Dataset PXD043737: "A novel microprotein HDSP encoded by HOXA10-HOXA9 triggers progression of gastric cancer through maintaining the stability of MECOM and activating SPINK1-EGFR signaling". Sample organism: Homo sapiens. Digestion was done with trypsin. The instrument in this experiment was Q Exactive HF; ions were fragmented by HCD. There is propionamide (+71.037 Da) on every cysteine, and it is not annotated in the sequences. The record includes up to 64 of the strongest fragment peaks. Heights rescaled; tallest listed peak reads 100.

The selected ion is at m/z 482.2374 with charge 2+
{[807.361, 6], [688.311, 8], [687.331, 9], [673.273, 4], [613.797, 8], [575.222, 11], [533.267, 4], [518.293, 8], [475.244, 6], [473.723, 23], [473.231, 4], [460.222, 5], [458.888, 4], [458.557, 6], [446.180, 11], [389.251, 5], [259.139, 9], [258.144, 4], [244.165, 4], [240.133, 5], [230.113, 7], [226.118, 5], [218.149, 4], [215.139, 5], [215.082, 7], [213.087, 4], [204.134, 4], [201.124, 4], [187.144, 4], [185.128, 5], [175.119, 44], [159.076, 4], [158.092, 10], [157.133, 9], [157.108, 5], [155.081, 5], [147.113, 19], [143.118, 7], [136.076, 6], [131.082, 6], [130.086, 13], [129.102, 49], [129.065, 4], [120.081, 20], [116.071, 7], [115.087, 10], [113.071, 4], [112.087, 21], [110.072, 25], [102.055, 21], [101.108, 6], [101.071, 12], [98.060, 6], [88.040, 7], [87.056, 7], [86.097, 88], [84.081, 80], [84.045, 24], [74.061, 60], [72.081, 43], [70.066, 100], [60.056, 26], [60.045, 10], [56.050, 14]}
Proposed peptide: RCDELTR (high)
PTMs: only the fixed ones
Molecular formula: C37H66N14O14S
Calculated monoisotopic mass: 962.4604 Da
Precursor mass error: -0.1 ppm
Bond coverage: 5 of 6
Protein match: Probable ATP-dependent RNA helicase DDX5 (DDX5, P17844)
Protein positions: 353-359
Species: Homo sapiens
Measured neutral mass: 962.460 Da
Order not fixed by the main ion series: C2-D3
Matched peaks:
{[807.361, 6] y6, [688.311, 8] b5, [687.331, 9] n/a, [673.273, 4] n/a, [613.797, 8] n/a, [575.222, 11] b4, [533.267, 4] n/a, [518.293, 8] y4, [475.244, 6] n/a, [473.723, 23] parent-NH3^2, [473.231, 4] parent-H2O^2, [460.222, 5] n/a, [458.888, 4] n/a, [458.557, 6] n/a, [446.180, 11] b3, [389.251, 5] y3, [259.139, 9] y2-NH3, [258.144, 4] n/a, [244.165, 4] n/a, [240.133, 5] n/a, [230.113, 7] n/a, [226.118, 5] n/a, [218.149, 4] n/a, [215.139, 5] n/a, [215.082, 7] n/a, [213.087, 4] n/a, [204.134, 4] n/a, [201.124, 4] n/a, [187.144, 4] n/a, [185.128, 5] n/a, [175.119, 44] y1, [159.076, 4] n/a, [158.092, 10] y1-NH3, [157.133, 9] n/a, [157.108, 5] y1-H2O, [155.081, 5] n/a, [147.113, 19] n/a, [143.118, 7] n/a, [136.076, 6] n/a, [131.082, 6] n/a, [130.086, 13] n/a, [129.102, 49] n/a, [129.065, 4] n/a, [120.081, 20] n/a, [116.071, 7] n/a, [115.087, 10] n/a, [113.071, 4] n/a, [112.087, 21] immonium R-NH3, [110.072, 25] n/a, [102.055, 21] immonium E, [101.108, 6] n/a, [101.071, 12] n/a, [98.060, 6] n/a, [88.040, 7] immonium D, [87.056, 7] n/a, [86.097, 88] immonium L/I, [84.081, 80] n/a, [84.045, 24] immonium E-H2O, [74.061, 60] immonium T, [72.081, 43] n/a, [70.066, 100] n/a, [60.056, 26] n/a, [60.045, 10] n/a, [56.050, 14] n/a}